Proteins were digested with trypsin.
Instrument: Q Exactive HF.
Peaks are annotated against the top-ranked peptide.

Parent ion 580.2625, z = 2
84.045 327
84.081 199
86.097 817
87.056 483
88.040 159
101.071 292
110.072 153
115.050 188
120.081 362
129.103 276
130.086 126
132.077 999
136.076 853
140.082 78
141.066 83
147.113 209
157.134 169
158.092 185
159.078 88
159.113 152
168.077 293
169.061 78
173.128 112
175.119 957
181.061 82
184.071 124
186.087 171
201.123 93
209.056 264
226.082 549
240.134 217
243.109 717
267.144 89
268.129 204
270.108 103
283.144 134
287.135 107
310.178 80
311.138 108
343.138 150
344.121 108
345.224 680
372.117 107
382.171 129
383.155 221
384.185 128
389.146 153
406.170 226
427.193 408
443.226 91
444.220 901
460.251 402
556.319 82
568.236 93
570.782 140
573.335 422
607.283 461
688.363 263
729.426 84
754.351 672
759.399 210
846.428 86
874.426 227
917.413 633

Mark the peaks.
84.045,imm Q-NH3
87.056,a1
88.040,imm D
101.071,imm Q
120.081,imm F
136.076,imm Y
158.092,y1-NH3
175.119,y1
226.082,b2-NH3
243.109,b2
270.108,internal PGD
283.144,internal YF-CO
311.138,internal YF
389.146,b3-NH3
406.170,b3
427.193,y4-NH3
444.220,y4
607.283,y5
754.351,y6
917.413,y7

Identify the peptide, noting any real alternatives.
NQYFYPGDR (confidence 0.99)